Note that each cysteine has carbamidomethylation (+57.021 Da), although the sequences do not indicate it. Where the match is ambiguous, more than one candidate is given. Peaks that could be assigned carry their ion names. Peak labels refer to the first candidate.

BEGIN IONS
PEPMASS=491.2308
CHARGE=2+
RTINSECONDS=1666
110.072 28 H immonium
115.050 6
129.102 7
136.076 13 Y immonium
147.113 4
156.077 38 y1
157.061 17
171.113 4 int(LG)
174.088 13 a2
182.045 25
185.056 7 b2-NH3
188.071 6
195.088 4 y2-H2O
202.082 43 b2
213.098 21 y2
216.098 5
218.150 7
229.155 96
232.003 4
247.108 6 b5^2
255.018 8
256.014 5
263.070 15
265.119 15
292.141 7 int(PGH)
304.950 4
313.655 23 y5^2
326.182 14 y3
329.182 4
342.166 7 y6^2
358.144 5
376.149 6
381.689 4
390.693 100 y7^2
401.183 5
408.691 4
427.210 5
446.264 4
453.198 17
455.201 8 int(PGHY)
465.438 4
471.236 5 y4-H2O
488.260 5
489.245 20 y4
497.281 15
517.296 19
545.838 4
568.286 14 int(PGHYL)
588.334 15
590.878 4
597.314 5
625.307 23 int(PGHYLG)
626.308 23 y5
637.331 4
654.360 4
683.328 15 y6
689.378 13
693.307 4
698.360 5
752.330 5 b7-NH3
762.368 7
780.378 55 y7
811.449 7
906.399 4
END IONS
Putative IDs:
  SNPGHYLGH, probability 99%
Mods: none
Theoretical neutral mass: 980.4464 Da
Precursor error: +0.6 ppm
Explained intensity: 56%
Backbone bonds with an ion: 7 of 8
Species: Homo sapiens
Order taken from the database: S1-N2

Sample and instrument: Biological source: Homo sapiens. For these spectra the fragmentation method was HCD.